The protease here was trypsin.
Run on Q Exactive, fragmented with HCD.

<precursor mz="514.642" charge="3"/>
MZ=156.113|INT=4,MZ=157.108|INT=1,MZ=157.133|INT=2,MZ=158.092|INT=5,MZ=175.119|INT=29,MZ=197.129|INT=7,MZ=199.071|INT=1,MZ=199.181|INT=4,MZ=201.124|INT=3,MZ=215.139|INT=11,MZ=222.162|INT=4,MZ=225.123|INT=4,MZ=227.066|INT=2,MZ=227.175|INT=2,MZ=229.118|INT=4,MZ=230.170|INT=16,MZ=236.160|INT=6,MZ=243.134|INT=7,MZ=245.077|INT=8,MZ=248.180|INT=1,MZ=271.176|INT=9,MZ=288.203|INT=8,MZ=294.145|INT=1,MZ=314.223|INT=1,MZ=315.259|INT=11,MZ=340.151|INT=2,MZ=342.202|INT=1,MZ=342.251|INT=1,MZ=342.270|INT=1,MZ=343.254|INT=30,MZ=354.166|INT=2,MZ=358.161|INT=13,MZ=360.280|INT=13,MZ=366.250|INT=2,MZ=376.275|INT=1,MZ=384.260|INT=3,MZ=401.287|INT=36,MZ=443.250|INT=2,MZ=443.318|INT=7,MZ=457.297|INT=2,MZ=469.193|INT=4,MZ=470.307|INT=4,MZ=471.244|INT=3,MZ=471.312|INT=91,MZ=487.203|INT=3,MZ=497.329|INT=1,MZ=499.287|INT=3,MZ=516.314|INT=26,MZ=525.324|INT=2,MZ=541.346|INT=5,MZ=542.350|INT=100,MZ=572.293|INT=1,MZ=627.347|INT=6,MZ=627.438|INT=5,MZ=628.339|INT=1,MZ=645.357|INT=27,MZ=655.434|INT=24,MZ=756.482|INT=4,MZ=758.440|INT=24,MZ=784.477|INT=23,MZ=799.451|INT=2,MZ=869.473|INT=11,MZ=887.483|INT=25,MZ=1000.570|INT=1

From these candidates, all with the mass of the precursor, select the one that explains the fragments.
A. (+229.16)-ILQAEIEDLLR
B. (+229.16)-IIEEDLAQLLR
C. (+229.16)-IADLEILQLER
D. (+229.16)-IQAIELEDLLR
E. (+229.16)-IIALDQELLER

Option: D; peptide: (+229.16)-IQAIELEDLLR.

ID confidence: almost certain
Fragment ions: 175.119 -> y1, 288.203 -> y2, 401.287 -> y3, 516.314 -> y4, 645.357 -> y5, 758.440 -> y6, 887.483 -> y7, 1000.570 -> y8, 343.254 -> b1, 471.312 -> b2, 542.350 -> b3, 655.434 -> b4, 784.477 -> b5, 157.108 -> y1-H2O, 158.092 -> y1-NH3, 271.176 -> y2-NH3, 384.260 -> y3-NH3, 499.287 -> y4-NH3, 627.347 -> y5-H2O, 869.473 -> y7-H2O, 525.324 -> b3-NH3, 315.259 -> a1, 443.318 -> a2, 627.438 -> a4, 756.482 -> a5, 199.181 -> internal LL-CO, 201.124 -> internal DL-CO, 215.139 -> internal IE-CO, 225.123 -> internal IE-H2O, 227.066 -> internal ED-H2O, 227.175 -> internal LL, 229.118 -> internal DL, 243.134 -> internal IE, 245.077 -> internal ED, 340.151 -> internal LED-H2O, 342.202 -> internal DLL, 358.161 -> internal LED, 471.244 -> internal LEDL, 487.203 -> internal ELED, 230.170 -> tag ion